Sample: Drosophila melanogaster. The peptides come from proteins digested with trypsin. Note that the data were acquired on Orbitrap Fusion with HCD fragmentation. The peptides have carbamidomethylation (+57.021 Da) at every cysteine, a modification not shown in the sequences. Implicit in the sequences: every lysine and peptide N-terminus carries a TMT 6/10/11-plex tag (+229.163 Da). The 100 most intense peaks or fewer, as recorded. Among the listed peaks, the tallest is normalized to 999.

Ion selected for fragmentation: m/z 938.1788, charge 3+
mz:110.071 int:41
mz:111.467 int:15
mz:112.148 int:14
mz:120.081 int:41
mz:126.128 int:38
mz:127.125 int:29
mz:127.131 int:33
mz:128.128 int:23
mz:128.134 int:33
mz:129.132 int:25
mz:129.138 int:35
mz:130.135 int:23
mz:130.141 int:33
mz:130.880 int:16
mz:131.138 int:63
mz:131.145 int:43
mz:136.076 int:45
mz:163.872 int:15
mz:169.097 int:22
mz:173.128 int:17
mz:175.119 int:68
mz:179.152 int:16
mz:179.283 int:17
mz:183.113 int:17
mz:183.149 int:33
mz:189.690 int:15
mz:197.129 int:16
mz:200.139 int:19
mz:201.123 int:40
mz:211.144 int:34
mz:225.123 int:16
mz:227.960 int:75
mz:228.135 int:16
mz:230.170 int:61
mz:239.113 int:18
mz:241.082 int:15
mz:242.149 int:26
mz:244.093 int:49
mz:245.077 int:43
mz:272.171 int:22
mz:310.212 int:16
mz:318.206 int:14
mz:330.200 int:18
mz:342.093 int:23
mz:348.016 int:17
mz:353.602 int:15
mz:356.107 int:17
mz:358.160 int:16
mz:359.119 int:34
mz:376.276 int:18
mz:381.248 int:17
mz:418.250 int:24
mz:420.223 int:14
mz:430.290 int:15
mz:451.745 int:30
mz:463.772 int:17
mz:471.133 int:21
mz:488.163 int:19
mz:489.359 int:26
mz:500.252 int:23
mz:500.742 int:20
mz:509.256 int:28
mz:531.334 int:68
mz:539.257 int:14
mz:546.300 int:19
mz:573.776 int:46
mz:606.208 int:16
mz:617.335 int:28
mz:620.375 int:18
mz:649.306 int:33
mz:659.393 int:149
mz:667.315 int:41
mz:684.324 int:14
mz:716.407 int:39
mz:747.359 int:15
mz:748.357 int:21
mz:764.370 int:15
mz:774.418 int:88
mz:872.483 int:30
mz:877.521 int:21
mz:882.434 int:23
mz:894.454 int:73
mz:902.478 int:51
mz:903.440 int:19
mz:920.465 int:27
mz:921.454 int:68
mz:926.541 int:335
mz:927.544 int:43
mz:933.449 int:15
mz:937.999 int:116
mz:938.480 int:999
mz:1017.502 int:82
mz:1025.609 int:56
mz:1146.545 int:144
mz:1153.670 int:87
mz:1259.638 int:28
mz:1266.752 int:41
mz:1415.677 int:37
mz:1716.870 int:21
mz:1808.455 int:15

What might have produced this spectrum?
TSIQDQDELSSLLQVPLVAGTVNR
Match confidence: secure, 99%

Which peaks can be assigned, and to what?
- 126.128: tag reporter
- 127.125: tag reporter
- 127.131: tag reporter
- 128.128: tag reporter
- 128.134: tag reporter
- 129.132: tag reporter
- 129.138: tag reporter
- 130.135: tag reporter
- 130.141: tag reporter
- 131.138: tag reporter
- 131.145: tag reporter
- 173.128: int. SI-CO
- 175.119: y1
- 183.113: int. SI-H2O
- 183.149: int. PL-CO
- 197.129: int. VP
- 200.139: int. QV-CO
- 201.123: int. SI
- 211.144: int. PL
- 228.135: int. QV
- 230.170: whole tag
- 242.149: int. IQ
- 244.093: int. QD
- 245.077: int. DE
- 310.212: int. VPL
- 358.160: int. DEL
- 359.119: int. DQD
- 381.248: int. PLVA
- 418.250: b2
- 463.772: y9++
- 488.163: int. DQDE
- 531.334: b3
- 546.300: y5
- 617.335: y6
- 659.393: b4
- 716.407: y7
- 774.418: b5
- 902.478: b6
- 926.541: y9
- 927.544: y9 13C
- 1017.502: b7
- 1025.609: y10
- 1146.545: b8
- 1153.670: y11
- 1259.638: b9
- 1266.752: y12
- 1415.677: b11-H2O

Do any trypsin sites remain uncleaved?
Zero missed sites.

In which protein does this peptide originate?
Eukaryotic translation initiation factor 6 (eIF6, P56538), residues 165 to 188.

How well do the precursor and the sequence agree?
The calculated value is m/z 938.1800, and the resulting error is -1.3 ppm.

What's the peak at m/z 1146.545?
Identity of m/z 1146.545: b8 - the first 8 residues (TSIQDQDE), charge 1+.